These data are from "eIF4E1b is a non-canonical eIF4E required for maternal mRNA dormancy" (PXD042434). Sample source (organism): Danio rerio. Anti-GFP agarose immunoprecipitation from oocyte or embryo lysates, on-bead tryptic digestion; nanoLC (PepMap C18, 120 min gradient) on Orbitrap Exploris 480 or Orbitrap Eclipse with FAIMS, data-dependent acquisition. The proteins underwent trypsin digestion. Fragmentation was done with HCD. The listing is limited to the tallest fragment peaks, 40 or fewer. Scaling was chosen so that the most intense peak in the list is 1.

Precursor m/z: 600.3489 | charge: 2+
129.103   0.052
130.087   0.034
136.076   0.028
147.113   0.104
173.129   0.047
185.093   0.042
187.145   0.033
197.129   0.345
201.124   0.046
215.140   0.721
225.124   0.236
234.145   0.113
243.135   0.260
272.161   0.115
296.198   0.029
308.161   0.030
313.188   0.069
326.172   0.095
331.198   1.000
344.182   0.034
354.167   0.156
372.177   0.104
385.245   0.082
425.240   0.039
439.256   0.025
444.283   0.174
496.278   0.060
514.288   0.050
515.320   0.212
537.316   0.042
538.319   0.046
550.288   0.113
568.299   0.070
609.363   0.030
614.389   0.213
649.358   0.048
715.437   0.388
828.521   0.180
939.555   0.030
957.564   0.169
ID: ELELTVALPSK
Estimated confidence: very strong
Next best: nothing close
Explained intensity: 82%; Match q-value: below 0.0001; From protein: Vitellogenin 2 (vtg2, Q1MTC4); Taxon: Danio rerio; Observed mass: 1198.683 Da
Labelled peaks:
y1-18	129.103
y1-17	130.087
y1	147.113
int(TV-28)	173.129
int(PS)	185.093
int(TV)	201.124
a2	215.140
b2-18	225.124
y2	234.145
b2	243.135
int(TVA)	272.161
y3-18	313.188
y3	331.198
a3	344.182
b3-18	354.167
b3	372.177
int(LTVA)	385.245
y4	444.283
y5	515.320
b5-18	568.299
y6	614.389
y7	715.437
y8	828.521
y9-18	939.555
y9	957.564